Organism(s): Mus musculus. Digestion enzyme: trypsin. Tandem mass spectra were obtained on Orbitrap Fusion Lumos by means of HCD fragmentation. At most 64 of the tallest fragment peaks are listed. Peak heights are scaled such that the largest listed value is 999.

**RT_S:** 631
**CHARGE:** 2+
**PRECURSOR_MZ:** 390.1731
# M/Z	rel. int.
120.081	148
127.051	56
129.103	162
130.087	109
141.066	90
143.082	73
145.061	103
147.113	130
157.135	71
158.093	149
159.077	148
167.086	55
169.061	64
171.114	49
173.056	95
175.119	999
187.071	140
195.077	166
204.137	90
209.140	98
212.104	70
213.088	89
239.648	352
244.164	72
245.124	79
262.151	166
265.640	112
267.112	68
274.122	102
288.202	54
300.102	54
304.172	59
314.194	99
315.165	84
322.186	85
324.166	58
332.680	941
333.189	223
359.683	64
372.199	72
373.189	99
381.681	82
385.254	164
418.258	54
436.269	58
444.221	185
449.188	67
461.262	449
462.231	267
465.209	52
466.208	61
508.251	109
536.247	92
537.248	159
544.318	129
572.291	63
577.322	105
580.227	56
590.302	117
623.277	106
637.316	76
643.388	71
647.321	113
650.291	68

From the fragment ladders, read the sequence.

Precursor m/z 390.1731, charge 2+, neutral mass 778.332 Da.

The y series is read from the C-terminus and starts from water plus a proton (19.018):
y1 175.119: +156.101 = R
y2 262.151: +87.032 = S
y3 333.189: +71.038 = A
y4 462.231: +129.042 = E
y6 650.291: +188.060 = a gap that may be G + M, or S + T (this step gives no order)
From the last y ion up to MH+: 129.05 = E

Combined: E[gap 188.060]EASR. These steps give only the mass of each gap.

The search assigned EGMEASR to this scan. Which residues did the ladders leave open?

Gap 188.060 -> GM (188.062)
The whole peptide comes to 778.328 Da, against 778.332 measured.

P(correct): 0.99
Matched peaks: y1 175.119, y2 262.151, y3 333.189, y4 462.231, y6 650.291, b2 187.071, y1-NH3 158.093, y2-NH3 245.124, y4-H2O 444.221, b2-H2O 169.061, b3-H2O 300.102, a2 159.077